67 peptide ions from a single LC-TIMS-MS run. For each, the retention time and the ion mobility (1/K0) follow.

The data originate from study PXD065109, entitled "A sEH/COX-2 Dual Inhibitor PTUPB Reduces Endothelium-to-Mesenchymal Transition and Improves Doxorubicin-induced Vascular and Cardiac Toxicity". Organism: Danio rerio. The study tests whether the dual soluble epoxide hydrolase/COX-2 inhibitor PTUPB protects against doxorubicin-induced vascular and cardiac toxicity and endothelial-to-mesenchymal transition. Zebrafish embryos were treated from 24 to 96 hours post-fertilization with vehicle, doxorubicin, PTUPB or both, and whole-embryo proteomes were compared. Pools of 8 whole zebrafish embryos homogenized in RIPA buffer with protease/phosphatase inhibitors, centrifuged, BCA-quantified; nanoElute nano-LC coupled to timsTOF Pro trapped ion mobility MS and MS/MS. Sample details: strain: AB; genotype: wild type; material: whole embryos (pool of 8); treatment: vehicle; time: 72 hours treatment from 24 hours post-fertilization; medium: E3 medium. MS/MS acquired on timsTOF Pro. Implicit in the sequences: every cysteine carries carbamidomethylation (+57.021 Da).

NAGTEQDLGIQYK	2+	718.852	52.5	0.954
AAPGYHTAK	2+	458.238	15.9	0.788
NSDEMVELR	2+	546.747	54.7	0.842
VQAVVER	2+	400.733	21.1	0.731
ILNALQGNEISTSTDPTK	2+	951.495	59.8	1.113
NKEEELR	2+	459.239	15.2	0.772
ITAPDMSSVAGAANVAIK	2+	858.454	60.3	1.053
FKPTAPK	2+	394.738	20.5	0.727
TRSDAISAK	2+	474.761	15.3	0.786
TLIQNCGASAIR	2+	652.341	57.7	0.912
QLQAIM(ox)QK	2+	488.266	22.8	0.787
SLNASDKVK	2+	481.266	18.4	0.815
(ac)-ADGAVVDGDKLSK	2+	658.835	51.9	0.982
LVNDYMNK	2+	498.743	52.6	0.810
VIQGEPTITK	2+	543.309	52.1	0.833
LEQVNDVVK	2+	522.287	52.6	0.842
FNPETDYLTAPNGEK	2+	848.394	57.5	1.034
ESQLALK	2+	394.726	25.2	0.725
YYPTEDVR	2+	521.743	52.4	0.857
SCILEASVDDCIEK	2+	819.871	61.0	1.011
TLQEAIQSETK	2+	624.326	52.9	0.891
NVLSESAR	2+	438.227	22.8	0.773
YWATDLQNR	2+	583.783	62.0	0.868
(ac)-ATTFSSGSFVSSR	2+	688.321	47.3	0.997
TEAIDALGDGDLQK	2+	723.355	56.4	0.980
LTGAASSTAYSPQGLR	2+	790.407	53.0	0.993
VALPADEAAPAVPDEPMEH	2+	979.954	57.6	1.093
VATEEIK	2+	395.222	20.7	0.738
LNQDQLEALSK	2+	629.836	55.6	0.903
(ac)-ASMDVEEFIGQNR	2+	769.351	56.0	1.007
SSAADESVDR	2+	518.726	17.1	0.777
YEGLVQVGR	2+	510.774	60.8	0.832
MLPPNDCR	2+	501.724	51.8	0.792
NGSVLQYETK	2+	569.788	52.5	0.851
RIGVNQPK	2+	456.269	19.4	0.786
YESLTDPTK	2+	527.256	51.9	0.830
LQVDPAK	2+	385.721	23.3	0.706
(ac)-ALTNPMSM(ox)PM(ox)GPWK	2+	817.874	53.8	1.021
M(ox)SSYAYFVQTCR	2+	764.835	60.3	0.979
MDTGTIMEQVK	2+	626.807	58.7	0.894
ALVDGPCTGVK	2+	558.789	53.3	0.856
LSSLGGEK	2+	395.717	21.0	0.722
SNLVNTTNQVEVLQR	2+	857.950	57.9	1.058
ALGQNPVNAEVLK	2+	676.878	62.1	0.943
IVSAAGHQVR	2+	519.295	20.0	0.849
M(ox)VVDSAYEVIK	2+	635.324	61.0	0.913
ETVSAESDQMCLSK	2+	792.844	51.0	1.010
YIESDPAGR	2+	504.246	49.9	0.789
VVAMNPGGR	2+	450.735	23.2	0.767
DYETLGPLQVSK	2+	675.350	60.8	0.932
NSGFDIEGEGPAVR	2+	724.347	58.6	0.960
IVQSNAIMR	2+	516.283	55.0	0.822
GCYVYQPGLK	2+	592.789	55.8	0.886
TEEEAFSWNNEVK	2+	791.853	61.6	0.986
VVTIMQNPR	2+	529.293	60.2	0.847
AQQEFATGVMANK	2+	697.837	53.2	0.941
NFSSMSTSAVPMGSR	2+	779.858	58.6	0.978
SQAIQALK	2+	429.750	25.5	0.754
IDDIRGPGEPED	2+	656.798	51.7	0.885
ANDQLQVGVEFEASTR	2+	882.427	61.6	1.053
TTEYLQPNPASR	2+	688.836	52.0	0.919
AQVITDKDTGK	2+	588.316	18.9	0.875
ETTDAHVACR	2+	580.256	17.3	0.874
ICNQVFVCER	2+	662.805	57.6	0.909
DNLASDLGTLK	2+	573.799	60.8	0.866
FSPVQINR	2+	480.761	60.1	0.795
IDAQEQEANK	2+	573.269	17.6	0.821